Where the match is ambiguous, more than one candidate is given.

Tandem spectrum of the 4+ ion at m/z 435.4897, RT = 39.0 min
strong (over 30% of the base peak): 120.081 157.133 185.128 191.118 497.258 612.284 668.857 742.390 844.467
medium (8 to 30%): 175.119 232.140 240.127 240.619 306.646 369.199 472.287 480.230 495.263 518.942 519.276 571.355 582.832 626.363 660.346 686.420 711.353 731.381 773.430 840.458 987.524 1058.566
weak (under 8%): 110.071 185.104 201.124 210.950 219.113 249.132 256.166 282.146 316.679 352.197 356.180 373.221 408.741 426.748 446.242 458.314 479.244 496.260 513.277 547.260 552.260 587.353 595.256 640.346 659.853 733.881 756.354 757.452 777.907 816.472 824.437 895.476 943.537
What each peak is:
* 175.12 = y1 +R
* 232.14 = y2 +G
* 369.20 = y3 +H
* 185.10 = y3++
* 497.26 = y4 +Q
* 249.13 = y4++
* 612.28 = y5 +D
* 306.65 = y5++
* 711.35 = y6 +V
* 356.18 = y6++
* 824.44 = y7 +L
* 895.48 = y8 +A
* 582.83 = y10++ +RI
* 640.35 = y11++ +D
* 668.86 = y12++ +G
* 446.24 = y12+++
* 742.39 = y13++ +F
* 495.26 = y13+++
* 777.91 = y14++ +A
* 518.94 = y14+++
* 185.13 = b2 +AL
* 256.17 = b3 +A
* 731.38 = b7
* 844.47 = b8 +I
* 479.24 = y4-H2O
* 480.23 = y4-NH3
* 240.62 = y4-NH3++
* 595.26 = y5-NH3
* 659.85 = y12-H2O++
* 660.35 = y12-NH3++
* 733.88 = y13-NH3++
* 157.13 = a2
* 816.47 = a8
* 191.12 = internal AF-CO
* 219.11 = internal AF
* 110.07 = imm(H)
* 120.08 = imm(F)
* 519.28 = y14+++ isotope
Candidate peptides:
  ALAFGDRIALVDQHGR	99%
Mods: none
Monoisotopic mass: 1737.9275 Da
Share of listed intensity explained: 80%
Cleavages seen: 14 of 15
Taxon: Homo sapiens
Measured neutral mass: 1737.930 Da
Order not shown by the fragments: A1-L2

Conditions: Sample species: Homo sapiens. Enzyme used for proteolysis: trypsin. Precursor fragmentation: HCD.